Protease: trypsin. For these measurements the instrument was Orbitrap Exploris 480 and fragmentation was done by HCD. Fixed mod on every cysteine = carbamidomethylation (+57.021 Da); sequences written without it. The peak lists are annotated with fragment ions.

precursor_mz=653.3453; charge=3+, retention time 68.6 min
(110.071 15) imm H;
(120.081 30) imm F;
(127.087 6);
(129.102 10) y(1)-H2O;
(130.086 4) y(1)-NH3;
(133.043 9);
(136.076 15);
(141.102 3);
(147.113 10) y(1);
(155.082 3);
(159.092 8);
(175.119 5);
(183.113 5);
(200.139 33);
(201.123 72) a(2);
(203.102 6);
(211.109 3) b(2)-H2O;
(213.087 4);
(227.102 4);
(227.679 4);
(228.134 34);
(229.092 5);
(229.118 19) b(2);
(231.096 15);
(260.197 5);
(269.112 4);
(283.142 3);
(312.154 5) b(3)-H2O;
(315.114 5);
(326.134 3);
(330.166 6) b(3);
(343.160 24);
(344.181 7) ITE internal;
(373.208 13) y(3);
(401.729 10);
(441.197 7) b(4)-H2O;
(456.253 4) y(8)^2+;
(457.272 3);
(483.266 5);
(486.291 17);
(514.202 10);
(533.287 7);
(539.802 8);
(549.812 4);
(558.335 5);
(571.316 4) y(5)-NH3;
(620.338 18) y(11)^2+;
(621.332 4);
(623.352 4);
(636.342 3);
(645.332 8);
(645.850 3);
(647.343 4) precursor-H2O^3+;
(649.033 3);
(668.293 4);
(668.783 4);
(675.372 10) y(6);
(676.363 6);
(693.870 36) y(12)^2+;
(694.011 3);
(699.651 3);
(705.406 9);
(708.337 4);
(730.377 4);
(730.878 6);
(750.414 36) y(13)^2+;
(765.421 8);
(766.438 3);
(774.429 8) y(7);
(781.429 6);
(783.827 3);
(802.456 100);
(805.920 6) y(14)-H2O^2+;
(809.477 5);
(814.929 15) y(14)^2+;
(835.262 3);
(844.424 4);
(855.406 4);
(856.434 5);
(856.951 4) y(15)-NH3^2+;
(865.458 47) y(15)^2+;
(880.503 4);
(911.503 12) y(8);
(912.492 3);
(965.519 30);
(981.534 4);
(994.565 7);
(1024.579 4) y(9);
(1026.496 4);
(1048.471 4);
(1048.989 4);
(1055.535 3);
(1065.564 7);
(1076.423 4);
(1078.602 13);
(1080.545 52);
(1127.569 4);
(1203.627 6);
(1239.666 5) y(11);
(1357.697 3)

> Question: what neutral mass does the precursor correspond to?
1957.014 Da, the result of (m/z minus 1.00728) times 3.

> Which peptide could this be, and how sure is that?
DITELFSQLHVSSKPEK
Confidence: 0.99
Likely co-fragmented peptide: NLDYPFGNVLR (2+, m/z 654.34): 175.12 = y(1), 228.13 = b(2), 343.16 = b(3), 558.34 = y(5), 705.41 = y(6), 802.46 = y(7), 965.52 = y(8), 1080.55 = y(9)